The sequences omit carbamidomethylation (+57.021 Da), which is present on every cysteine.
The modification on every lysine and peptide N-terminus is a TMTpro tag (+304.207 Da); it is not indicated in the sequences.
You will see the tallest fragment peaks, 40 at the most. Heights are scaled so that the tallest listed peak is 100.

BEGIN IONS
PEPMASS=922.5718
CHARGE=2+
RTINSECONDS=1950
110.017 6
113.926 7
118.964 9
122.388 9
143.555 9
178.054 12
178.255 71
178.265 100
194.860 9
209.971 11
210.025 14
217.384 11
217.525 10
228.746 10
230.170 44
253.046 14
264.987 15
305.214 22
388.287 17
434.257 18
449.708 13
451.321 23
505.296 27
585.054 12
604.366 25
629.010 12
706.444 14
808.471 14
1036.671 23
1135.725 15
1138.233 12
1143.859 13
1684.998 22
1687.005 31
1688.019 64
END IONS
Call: EAVKVEEK (99%)
Elemental formula: C64[13C]21H145N13[15N]6O24; Precursor error: +2.9 ppm; Bond coverage: 6 of 7; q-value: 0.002; From protein: Protein 4.1 (Epb41, P48193); Location: 584-591; Taxon: Mus musculus; Observed mass: 1843.129 Da; Stretches of unproven order: none
Fragment assignments: 451.321 (y1) | 808.471 (y4) | 434.257 (b1) | 505.296 (b2) | 604.366 (b3) | 1036.671 (b4) | 1135.725 (b5) | 305.214 (cleaved tag)

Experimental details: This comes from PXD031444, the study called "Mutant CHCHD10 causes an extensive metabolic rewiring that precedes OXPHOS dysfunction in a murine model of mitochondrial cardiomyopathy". Sample source (organism): Mus musculus. Recorded for this sample: material: heart. The proteins had been digested by trypsin. Acquisition: HCD on Orbitrap Fusion Lumos.